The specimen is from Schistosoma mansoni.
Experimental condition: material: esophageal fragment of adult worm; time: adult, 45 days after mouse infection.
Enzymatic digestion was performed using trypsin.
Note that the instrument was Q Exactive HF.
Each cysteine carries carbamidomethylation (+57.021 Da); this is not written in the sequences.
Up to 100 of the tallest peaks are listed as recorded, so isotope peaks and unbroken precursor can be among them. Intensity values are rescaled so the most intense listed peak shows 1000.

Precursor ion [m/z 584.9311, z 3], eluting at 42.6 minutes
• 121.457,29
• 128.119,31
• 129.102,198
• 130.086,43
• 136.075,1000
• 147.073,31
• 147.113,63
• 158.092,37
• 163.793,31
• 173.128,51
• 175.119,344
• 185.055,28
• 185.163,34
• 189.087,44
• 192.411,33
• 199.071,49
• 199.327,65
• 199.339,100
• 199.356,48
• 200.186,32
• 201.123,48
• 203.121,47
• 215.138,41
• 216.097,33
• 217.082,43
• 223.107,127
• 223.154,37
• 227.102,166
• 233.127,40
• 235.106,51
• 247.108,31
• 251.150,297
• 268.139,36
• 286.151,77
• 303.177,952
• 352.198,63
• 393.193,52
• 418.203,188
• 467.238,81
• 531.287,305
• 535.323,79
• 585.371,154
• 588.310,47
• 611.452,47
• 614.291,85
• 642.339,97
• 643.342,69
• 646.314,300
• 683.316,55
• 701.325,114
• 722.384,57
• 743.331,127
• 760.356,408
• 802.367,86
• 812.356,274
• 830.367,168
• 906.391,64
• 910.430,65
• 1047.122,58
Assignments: 175.12 = y1; 303.18 = y2; 418.20 = y3; 531.29 = y4; 646.31 = y5; 760.36 = y6; 251.15 = b2; 352.20 = b3; 614.29 = b5; 701.33 = b6; 830.37 = b7; 158.09 = y1-NH3; 286.15 = y2-NH3; 743.33 = y6-NH3; 906.39 = y7-NH3; 683.32 = b6-H2O; 812.36 = b7-H2O; 223.15 = a2; 802.37 = a7; 189.09 = internal SE-CO; 199.07 = internal SE-H2O; 217.08 = internal SE; 136.08 = imm(Y)
Proposed sequence: LHTFDSEYNDLDQR, firm, 99%
Elemental formula: C75H109N21O28
Theoretical neutral mass: 1751.7751 Da
Precursor error: -2.1 ppm
Intensity explained: 70%
Backbone bonds with an ion: 11 of 13
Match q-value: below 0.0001
Source protein: Eukaryotic translation initiation factor 3 subunit I (A0A3Q0KBV4)
Organism: Schistosoma mansoni